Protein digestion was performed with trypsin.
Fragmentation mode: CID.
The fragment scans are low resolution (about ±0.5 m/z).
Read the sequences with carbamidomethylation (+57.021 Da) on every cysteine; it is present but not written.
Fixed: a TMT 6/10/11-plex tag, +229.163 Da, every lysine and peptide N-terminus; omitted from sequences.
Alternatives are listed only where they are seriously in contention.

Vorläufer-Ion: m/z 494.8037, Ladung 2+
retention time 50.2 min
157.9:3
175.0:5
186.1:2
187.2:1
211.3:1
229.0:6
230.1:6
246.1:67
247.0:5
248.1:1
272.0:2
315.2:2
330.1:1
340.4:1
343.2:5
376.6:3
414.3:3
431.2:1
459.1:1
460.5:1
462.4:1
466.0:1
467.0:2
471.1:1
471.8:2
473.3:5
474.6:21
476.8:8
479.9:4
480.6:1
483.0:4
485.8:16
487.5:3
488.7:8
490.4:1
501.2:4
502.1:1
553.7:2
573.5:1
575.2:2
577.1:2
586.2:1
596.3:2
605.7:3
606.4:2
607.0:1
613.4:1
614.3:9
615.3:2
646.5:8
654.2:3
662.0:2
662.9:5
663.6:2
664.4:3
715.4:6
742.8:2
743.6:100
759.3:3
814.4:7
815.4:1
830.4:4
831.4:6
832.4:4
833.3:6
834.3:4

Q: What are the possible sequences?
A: LASIEAR - strong

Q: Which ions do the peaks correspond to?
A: 743.6 b5+, 246.1 y2+, 485.8 precursor-H2O++, 614.3 b4+, 814.4 b6+, 229.0 y2-NH3+, 715.4 a5+, 175.0 y1+, 473.3 a3+, 343.2 b1+, 501.2 b3+, 414.3 b2+, 575.2 y5+, 615.3 b4+ M+1, 502.1 b3+ M+1, 815.4 b6+ M+1

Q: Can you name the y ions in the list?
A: y1, y2 and y5.

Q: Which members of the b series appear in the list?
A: b1, b2, b3, b4, b5 and b6.

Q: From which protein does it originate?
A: Roundabout homolog 1 (Robo1, O89026, Mus musculus), residues 1472 to 1478.